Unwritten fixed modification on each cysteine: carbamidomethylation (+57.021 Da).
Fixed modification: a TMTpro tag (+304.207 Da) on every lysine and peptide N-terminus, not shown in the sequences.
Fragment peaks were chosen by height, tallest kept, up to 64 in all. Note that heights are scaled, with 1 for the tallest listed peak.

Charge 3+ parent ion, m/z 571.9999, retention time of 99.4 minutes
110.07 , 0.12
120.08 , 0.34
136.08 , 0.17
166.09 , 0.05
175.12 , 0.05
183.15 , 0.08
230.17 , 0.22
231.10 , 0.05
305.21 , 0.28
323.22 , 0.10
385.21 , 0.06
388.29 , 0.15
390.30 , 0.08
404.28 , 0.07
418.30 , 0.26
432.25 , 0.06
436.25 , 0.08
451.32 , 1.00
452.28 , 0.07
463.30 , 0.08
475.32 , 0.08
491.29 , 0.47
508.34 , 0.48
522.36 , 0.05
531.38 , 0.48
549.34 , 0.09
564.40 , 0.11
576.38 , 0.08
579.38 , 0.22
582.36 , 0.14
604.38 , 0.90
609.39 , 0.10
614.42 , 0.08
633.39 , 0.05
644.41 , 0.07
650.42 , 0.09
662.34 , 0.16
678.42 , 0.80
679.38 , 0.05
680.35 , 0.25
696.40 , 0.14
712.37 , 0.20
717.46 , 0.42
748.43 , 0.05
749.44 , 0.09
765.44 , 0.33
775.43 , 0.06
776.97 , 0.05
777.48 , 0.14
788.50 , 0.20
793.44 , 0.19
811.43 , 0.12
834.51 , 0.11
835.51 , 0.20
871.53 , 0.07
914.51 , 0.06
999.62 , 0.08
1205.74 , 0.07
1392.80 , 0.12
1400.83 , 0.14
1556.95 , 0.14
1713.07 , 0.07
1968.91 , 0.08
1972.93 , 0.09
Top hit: WIIATENMK (confidence 0.99)
Elemental formula: C66[13C]14H130N14[15N]4O20S
Monoisotopic mass: 1712.9781 Da
Precursor error: -0.1 ppm
Share of listed intensity explained: 34%
Cleavages seen: 7 of 8
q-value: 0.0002
Protein: Large ribosomal subunit protein uL2m (Mrpl2, Q9D773)
Order not fixed by the main ion series: T5-E6
Identified fragments:
110.07 , 0.12 <n/a>
120.08 , 0.34 <n/a>
136.08 , 0.17 <n/a>
166.09 , 0.05 <n/a>
175.12 , 0.05 <n/a>
183.15 , 0.08 <n/a>
230.17 , 0.22 <n/a>
231.10 , 0.05 <n/a>
305.21 , 0.28 <tag ion>
323.22 , 0.10 <n/a>
385.21 , 0.06 <n/a>
388.29 , 0.15 <n/a>
390.30 , 0.08 <n/a>
404.28 , 0.07 <n/a>
418.30 , 0.26 <n/a>
432.25 , 0.06 <n/a>
436.25 , 0.08 <n/a>
451.32 , 1.00 <y(1)>
452.28 , 0.07 <n/a>
463.30 , 0.08 <a(1)>
475.32 , 0.08 <n/a>
491.29 , 0.47 <b(1)>
508.34 , 0.48 <n/a>
522.36 , 0.05 <n/a>
531.38 , 0.48 <n/a>
549.34 , 0.09 <n/a>
564.40 , 0.11 <n/a>
576.38 , 0.08 <a(2)>
579.38 , 0.22 <n/a>
582.36 , 0.14 <y(2)>
604.38 , 0.90 <b(2)>
609.39 , 0.10 <n/a>
614.42 , 0.08 <n/a>
633.39 , 0.05 <n/a>
644.41 , 0.07 <n/a>
650.42 , 0.09 <n/a>
662.34 , 0.16 <n/a>
678.42 , 0.80 <n/a>
679.38 , 0.05 <y(3)-17>
680.35 , 0.25 <n/a>
696.40 , 0.14 <y(3)>
712.37 , 0.20 <n/a>
717.46 , 0.42 <b(3)>
748.43 , 0.05 <n/a>
749.44 , 0.09 <n/a>
765.44 , 0.33 <n/a>
775.43 , 0.06 <n/a>
776.97 , 0.05 <n/a>
777.48 , 0.14 <n/a>
788.50 , 0.20 <b(4)>
793.44 , 0.19 <n/a>
811.43 , 0.12 <n/a>
834.51 , 0.11 <n/a>
835.51 , 0.20 <n/a>
871.53 , 0.07 <b(5)-18>
914.51 , 0.06 <n/a>
999.62 , 0.08 <n/a>
1205.74 , 0.07 <n/a>
1392.80 , 0.12 <n/a>
1400.83 , 0.14 <n/a>
1556.95 , 0.14 <n/a>
1713.07 , 0.07 <n/a>
1968.91 , 0.08 <n/a>
1972.93 , 0.09 <n/a>

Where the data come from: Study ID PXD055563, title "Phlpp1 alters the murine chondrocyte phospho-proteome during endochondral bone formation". The sample is from Mus musculus. Digestion of the proteins employed trypsin. Instrument | Orbitrap Fusion Lumos.